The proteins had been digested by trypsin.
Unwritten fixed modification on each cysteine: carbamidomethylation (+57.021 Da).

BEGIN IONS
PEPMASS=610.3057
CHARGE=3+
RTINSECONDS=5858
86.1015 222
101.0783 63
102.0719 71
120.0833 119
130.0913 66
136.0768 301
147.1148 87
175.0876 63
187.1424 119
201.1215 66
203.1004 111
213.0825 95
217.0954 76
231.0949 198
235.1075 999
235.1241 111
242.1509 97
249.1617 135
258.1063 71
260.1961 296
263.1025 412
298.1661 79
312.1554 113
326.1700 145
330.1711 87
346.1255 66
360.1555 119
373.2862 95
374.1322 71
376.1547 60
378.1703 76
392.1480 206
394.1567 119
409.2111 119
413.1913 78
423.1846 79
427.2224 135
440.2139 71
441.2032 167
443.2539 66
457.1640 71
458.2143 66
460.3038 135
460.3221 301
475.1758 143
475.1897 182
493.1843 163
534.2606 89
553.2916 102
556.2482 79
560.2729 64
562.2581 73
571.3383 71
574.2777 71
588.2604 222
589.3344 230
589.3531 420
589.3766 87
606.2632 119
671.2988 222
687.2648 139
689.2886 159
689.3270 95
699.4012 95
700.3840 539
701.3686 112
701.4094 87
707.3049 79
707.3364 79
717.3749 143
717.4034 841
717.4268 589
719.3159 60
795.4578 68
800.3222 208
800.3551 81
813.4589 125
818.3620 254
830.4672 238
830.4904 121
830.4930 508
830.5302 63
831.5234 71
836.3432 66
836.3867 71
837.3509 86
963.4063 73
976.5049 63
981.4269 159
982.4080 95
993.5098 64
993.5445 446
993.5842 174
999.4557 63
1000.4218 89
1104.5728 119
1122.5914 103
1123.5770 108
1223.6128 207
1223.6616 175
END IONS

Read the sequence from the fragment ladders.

The 3+ precursor at m/z 610.3057 corresponds to a neutral mass of 1827.895 Da.

y ladder as read from the C-terminus, with water plus a proton (19.018) as the base:
y1 147.1148: +128.0970 = K
y2 260.1961: +113.0813 = L/I
y3 373.2862: +113.0901 = L/I
y4 460.3221: +87.0359 = S
y5 589.3531: +129.0310 = E
y6 717.4034: +128.0503 = Q
y7 830.4930: +113.0896 = L/I
y8 993.5445: +163.0515 = Y
y9 1122.5914: +129.0469 = E
The last y ion falls 706.31 short of MH+, which corresponds to a gap that this step does not resolve

Take a proton (1.007) as the start and read the b series from the N-terminus:
b2 263.1025: +262.0952 = possibly D + F, or M + M
b3 392.1480: +129.0455 = E
b4 493.1843: +101.0363 = T

From b 493.1843, y 1122.5914 and the neutral mass: 214.13 = possibly L/I + T

These singly charged ions give only part of the sequence: [gap 262.0952]ET[gap 214.13]EYLQESLLK. Mass does not tell L from I, so L stands for either.

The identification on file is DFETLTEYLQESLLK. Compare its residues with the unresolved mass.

262.0952 = DF (calculated 262.095)
214.13 = LT (calculated 214.132)
Total: 1827.914 Da calculated, 1827.895 Da from the precursor.

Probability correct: 99%
Ions assigned: a2 = 235.1075 | y6 = 717.4034 | y6-NH3 = 700.3840 | y7 = 830.4930 | y8 = 993.5445 | y5 = 589.3531 | b2 = 263.1025 | Imm-Y = 136.0768 | y4 = 460.3221 | y2 = 260.1961 | b7-H2O = 818.3620 | b5-H2O = 588.2604 | b3 = 392.1480 | int. ET = 231.0949 | y10 = 1223.6616 | b4 = 493.1843 | b8-H2O = 981.4269 | b4-H2O = 475.1758 | y7-NH3 = 813.4589 | Imm-F = 120.0833 | y3++ = 187.1424 | int. TEY = 394.1567 | y9-H2O = 1104.5728 | int. ET-CO = 203.1004 | y9 = 1122.5914 | y9-NH3++ = 553.2916 | int. LQ = 242.1509 | y3 = 373.2862 | b6-H2O = 689.3270 | y6-H2O = 699.4012 | y1 = 147.1148 | b6 = 707.3364 | int. QE = 258.1063 | b3-H2O = 374.1322 | y5-H2O = 571.3383 | int. SL = 201.1215